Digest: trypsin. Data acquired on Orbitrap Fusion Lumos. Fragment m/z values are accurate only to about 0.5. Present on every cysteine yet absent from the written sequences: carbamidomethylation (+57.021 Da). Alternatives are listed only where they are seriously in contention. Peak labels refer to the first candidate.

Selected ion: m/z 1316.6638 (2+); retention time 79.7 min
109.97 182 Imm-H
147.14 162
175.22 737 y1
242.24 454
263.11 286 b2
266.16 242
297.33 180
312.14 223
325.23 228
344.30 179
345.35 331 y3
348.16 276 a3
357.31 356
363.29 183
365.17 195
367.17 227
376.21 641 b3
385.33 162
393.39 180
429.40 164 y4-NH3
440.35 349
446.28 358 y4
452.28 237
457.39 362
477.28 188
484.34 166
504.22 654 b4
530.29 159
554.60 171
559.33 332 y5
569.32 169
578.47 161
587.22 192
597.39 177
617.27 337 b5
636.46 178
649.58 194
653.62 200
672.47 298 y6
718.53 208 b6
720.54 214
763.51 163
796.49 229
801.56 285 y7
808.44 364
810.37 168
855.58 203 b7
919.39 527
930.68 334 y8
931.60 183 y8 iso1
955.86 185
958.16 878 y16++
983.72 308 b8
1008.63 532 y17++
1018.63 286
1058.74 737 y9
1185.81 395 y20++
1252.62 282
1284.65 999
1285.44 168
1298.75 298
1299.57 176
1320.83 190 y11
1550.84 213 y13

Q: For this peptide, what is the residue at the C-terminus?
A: R (arginine).

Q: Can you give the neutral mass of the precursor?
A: Applying (m/z − 1.00728) × 2 yields 2631.313 Da.

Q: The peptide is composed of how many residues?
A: The peptide has 22 residues.

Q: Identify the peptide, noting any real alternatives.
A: M(ox)DIQITHQVTEFDKEELLTGLR - firm, 99%

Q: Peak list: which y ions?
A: y1, y3, y4, y5, y6, y7, y8, y9, y11, y13, y16, y17 and y20.

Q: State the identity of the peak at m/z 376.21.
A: The m/z 376.21 peak is b3, meaning the first 3 residues (MDI), charge 1+.